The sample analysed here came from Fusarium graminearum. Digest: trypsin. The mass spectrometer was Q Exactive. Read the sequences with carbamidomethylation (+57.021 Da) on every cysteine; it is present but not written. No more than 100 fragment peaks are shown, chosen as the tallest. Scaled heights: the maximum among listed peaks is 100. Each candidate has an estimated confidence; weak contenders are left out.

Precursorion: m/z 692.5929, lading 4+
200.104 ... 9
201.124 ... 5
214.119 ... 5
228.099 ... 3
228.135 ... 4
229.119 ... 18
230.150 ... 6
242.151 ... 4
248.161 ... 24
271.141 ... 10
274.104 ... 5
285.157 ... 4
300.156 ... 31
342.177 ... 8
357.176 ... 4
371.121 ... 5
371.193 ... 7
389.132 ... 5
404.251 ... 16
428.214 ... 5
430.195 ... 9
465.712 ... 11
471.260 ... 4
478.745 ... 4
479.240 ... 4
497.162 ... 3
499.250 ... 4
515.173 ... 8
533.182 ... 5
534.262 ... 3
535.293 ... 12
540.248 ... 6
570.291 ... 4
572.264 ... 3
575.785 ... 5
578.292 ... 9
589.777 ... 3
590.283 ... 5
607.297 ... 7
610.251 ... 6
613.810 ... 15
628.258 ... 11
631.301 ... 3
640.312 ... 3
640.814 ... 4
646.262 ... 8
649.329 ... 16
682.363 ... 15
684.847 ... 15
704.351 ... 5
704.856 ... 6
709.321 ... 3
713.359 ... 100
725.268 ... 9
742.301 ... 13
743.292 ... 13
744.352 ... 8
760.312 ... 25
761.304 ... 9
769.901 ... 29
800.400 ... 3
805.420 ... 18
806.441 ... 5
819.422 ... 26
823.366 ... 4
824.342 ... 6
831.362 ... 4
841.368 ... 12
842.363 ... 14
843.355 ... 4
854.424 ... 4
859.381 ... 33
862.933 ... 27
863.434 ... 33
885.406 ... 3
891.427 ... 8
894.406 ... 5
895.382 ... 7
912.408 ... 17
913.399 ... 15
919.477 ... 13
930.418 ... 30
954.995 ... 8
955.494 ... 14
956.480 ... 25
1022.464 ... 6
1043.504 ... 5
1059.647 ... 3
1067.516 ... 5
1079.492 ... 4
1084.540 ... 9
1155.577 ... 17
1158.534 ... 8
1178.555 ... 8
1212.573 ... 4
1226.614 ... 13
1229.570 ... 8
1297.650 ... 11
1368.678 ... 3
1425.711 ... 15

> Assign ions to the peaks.
m/z 713.359: y14++
m/z 863.434: y17++ M+1
m/z 859.381: b9+
m/z 300.156: int(AID)
m/z 930.418: b10+
m/z 769.901: y15++
m/z 862.933: y17++
m/z 819.422: y7+
m/z 956.480: y8+
m/z 760.312: b8+
m/z 248.161: y2+
m/z 805.420: y16++
m/z 229.119: int(ID)
m/z 1155.577: y10+
m/z 912.408: b10-H2O+
m/z 649.329: y12++
m/z 404.251: y4+
m/z 684.847: y13++
m/z 682.363: y6+
m/z 1425.711: y14+
m/z 913.399: b10-NH3+
m/z 613.810: y11++
m/z 955.494: y19++ M+1
m/z 842.363: b9-NH3+
m/z 919.477: y18++
m/z 743.292: b8-NH3+
m/z 742.301: b8-H2O+
m/z 1226.614: y11+
m/z 841.368: b9-H2O+
m/z 535.293: y5+
m/z 628.258: b7-H2O+
m/z 1297.650: y12+
m/z 271.141: int(AAQ)
m/z 1084.540: y9+
m/z 200.104: int(AQ)
m/z 578.292: y10++
m/z 515.173: b6-H2O+
m/z 954.995: y19++
m/z 1158.534: b12+
m/z 342.177: int(AAAQ)
m/z 1229.570: b13+
m/z 371.193: int(AIDA)
m/z 704.856: y14-H2O++ M+1
m/z 230.150: y2-H2O+
m/z 389.132: b4+
m/z 1043.504: b11+
m/z 1067.516: y9-NH3+
m/z 274.104: b3+
m/z 371.121: b4-H2O+
m/z 533.182: b6+
m/z 214.119: int(NV)
m/z 704.351: y14-H2O++
m/z 201.124: int(SL)
m/z 854.424: y17-NH3++
m/z 478.745: y8++
m/z 228.135: int(LN)
m/z 285.157: int(NVA)
m/z 357.176: int(DAIG)
m/z 640.814: y12-NH3++
m/z 242.151: int(AIG)
m/z 1368.678: y13+
m/z 534.262: y9-NH3++

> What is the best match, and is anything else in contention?
N[Deamidated]GTDGSLNVAIDAIGAAAAQHHFMGVTK
Est. probability: 0.98
Other candidates: none close

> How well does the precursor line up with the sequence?
Theoretical m/z 692.5922; mass error +1.1 ppm.

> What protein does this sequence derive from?
Phospho-2-dehydro-3-deoxyheptonate aldolase (FUG_LOCUS829, A0A4E9D1C3, Gibberella zeae), residues 188 to 215.

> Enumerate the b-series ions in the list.
b3, b4, b6, b8, b9, b10, b11, b12 and b13.